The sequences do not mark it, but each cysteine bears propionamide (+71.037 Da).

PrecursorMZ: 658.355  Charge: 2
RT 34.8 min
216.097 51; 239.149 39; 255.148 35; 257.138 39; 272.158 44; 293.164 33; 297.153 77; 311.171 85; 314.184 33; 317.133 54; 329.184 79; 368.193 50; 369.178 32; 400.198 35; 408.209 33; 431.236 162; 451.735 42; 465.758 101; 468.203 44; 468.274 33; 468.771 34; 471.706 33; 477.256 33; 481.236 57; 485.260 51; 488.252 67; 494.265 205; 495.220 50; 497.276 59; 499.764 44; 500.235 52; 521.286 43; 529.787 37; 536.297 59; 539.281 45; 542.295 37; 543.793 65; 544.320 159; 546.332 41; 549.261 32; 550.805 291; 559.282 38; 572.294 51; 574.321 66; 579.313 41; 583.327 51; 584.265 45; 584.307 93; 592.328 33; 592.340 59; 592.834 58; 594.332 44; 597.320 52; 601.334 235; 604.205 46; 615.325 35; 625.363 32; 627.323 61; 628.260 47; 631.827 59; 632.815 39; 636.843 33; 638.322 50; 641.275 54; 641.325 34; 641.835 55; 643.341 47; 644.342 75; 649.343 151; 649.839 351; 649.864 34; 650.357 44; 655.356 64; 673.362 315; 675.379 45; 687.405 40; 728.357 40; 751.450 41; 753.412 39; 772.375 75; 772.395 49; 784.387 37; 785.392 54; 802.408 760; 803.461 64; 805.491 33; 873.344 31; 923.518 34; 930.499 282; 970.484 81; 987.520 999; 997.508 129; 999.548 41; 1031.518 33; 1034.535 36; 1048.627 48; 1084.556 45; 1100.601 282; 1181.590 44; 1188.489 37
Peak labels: 431.236 y3 +QQR | 544.320 y4 +I | 673.362 y5 +E | 802.408 y6 +E | 930.499 y7 +K | 465.758 y7^2 | 987.520 y8 +G | 494.265 y8^2 | 1100.601 y9 +I | 550.805 y9^2 | 601.334 y10^2 +T | 216.097 b2 +NT | 329.184 b3 +I | 643.341 b6 +GKE | 772.375 b7 +E | 655.356 y5-18 | 784.387 y6-18 | 785.392 y6-17 | 970.484 y8-17 | 485.260 y8-18^2 | 542.295 y9-17^2 | 592.328 y10-18^2 | 311.171 b3-18 | 368.193 b4-18 | 369.178 b4-17 | 497.276 b5-17 | 649.343 precursor-18^2 | 649.839 precursor-17^2 | 272.158 int TIG | 500.235 int EEIQ
Proposed sequence: NTIGKEEIQQR
ID confidence: 0.99
Also possible: none in contention
Mods: none
Formula: C54H94N18O20
Calculated monoisotopic mass: 1314.6892 Da
Matched intensity: 62%
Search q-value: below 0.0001
Source protein: Spectrin alpha chain, non-erythrocytic 1 (SPTAN1, Q13813)
Organism: Homo sapiens
Observed mass: 1314.695 Da

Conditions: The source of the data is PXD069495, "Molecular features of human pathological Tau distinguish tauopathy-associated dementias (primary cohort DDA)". The sample comes from Homo sapiens. The sample: material: cerebral cortex; clinical group: chronic traumatic encephalopathy; extract: sarkosyl-insoluble fraction. Proteins were proteolysed with trypsin. Instrument used: timsTOF Pro.